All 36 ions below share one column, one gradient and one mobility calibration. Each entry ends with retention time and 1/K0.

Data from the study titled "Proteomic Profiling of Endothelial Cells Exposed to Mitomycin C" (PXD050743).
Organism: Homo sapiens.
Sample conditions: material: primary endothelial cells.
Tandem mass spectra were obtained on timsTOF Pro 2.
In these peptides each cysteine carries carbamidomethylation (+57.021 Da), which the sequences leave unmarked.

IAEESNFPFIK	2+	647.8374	41.3	0.941
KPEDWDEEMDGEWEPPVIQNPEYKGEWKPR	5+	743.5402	44.1	0.983
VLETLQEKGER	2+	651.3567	11.9	0.980
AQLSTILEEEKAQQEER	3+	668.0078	26.4	0.933
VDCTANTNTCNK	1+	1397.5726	6.0	1.544
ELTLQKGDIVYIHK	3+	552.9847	27.4	0.861
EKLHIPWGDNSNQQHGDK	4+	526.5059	19.8	0.808
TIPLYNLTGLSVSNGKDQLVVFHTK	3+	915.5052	53.8	1.092
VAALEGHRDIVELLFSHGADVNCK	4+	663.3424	48.8	0.925
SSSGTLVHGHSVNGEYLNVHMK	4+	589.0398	20.5	0.904
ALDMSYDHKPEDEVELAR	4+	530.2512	25.3	0.830
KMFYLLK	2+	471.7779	30.3	0.833
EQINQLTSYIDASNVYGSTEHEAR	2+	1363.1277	41.6	1.348
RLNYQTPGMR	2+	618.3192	13.4	0.932
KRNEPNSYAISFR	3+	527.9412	17.0	0.840
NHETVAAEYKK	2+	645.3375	6.4	0.976
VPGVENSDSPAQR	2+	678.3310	10.6	0.969
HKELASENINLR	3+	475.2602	13.4	0.815
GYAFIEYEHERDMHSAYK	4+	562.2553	22.2	0.835
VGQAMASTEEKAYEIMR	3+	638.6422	29.8	0.895
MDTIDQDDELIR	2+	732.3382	28.6	0.998
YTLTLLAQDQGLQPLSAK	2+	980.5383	51.7	1.215
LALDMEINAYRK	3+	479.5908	33.5	0.810
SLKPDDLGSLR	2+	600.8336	21.4	0.939
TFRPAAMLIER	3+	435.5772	32.2	0.748
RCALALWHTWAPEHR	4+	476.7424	31.2	0.760
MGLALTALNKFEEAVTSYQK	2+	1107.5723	59.9	1.349
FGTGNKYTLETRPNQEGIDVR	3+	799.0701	23.1	1.041
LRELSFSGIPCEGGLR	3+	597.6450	38.5	0.839
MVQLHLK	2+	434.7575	18.7	0.820
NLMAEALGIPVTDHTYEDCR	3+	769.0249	46.6	0.927
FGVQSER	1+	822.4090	16.8	1.099
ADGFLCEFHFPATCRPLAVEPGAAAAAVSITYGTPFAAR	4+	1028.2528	60.1	1.254
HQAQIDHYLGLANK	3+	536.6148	21.5	0.831
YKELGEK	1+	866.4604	8.3	1.066
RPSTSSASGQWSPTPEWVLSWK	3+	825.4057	52.8	0.926